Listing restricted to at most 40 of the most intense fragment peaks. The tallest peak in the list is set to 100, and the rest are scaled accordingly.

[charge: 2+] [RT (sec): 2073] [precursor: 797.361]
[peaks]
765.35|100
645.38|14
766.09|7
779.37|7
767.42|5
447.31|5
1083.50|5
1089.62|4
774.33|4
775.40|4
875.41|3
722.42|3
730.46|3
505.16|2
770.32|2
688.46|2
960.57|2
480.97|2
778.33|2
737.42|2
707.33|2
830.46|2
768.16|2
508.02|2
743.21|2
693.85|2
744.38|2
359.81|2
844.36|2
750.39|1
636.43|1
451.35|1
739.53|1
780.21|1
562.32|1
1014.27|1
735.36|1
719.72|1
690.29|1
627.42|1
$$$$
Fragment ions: 447.31 -> y4, 480.97 -> y8++, 505.16 -> b4, 645.38 -> y11++, 960.57 -> y8, 1089.62 -> y9
Possible identities: {"[+42.0106]-M[+15.9949]DLSELERDNTGR": "high"}
Elemental formula: C62H104N20O27S
Explained intensity: 14%
Bonds covered: 4 of 12
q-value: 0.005
Organism: Homo sapiens
Order taken from the database: M1-D2, L3-S4, L6-D9, N10-R13

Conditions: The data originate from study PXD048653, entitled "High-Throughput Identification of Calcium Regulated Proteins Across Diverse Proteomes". The origin of the sample is Homo sapiens. Conditions of this sample: strain: HEK293T; material: cell lysate, soluble fraction after heating; treatment: thermal gradient 42-62 °C (PISA); fraction: 2. Proteolysis: trypsin. MS instrument: Orbitrap Eclipse | fragmentation: CID. Fragment masses are of low resolution, good to about 0.5 m/z.